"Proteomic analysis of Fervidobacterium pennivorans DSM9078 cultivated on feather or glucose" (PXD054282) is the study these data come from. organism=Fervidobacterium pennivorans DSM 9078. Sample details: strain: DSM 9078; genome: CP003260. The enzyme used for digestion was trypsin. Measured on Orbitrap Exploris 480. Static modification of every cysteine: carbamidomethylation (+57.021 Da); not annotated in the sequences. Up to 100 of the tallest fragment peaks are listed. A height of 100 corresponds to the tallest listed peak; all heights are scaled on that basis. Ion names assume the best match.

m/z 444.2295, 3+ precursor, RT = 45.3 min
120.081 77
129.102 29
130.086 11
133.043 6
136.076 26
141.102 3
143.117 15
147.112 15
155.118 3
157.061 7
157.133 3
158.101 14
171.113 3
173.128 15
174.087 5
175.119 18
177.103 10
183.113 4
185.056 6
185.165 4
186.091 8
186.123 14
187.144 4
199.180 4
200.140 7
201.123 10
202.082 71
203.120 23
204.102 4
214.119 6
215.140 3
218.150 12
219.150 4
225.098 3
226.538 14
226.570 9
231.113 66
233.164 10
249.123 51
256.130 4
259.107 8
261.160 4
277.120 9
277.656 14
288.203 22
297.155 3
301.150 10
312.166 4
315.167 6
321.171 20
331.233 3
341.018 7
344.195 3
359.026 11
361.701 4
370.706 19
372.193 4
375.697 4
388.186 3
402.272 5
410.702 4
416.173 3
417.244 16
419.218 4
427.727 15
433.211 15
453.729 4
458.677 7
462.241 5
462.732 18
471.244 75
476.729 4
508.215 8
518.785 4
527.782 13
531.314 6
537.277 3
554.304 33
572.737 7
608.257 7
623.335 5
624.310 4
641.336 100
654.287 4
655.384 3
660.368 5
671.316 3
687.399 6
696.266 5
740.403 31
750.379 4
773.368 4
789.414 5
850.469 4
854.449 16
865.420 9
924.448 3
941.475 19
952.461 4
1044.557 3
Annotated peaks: 175.119 (y1 +R); 288.203 (y2 +L); 417.244 (y3 +E); 554.304 (y4 +H); 277.656 (y4 2+); 641.336 (y5 +S); 321.171 (y5 2+); 740.403 (y6 +V); 370.706 (y6 2+); 854.449 (y7 +N); 427.727 (y7 2+); 941.475 (y8 +S); 471.244 (y8 2+); 527.782 (y9 2+ +I); 277.120 (b2 +EF); 537.277 (y4-NH3); 624.310 (y5-NH3); 312.166 (y5-H2O 2+); 361.701 (y6-H2O 2+); 419.218 (y7-NH3 2+); 924.448 (y8-NH3); 462.241 (y8-H2O 2+); 462.732 (y8-NH3 2+); 518.785 (y9-H2O 2+); 259.107 (b2-H2O); 372.193 (b3-H2O); 249.123 (a2); 173.128 (int IS-CO); 174.087 (int SN-CO); 183.113 (int IS-H2O); 186.123 (int NV-CO); 201.123 (int IS); 202.082 (int SN); 214.119 (int NV); 225.098 (int SH); 233.164 (int FI-CO); 261.160 (int FI); 297.155 (int ISN-H2O); 301.150 (int SNV); 315.167 (int ISN); 388.186 (int SNVS); 120.081 (Imm-F)
Candidate peptides: {"EFISNVSHELR": "almost certain, 99%"}
PTMs: none | Share of listed intensity explained: 62% | Bonds covered: 9 of 10 | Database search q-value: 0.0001 | Protein: histidine kinase (Ferpe_0081, H9U9Q0) | Observed mass: 1329.667 Da | Order not shown by the fragments: E1-F2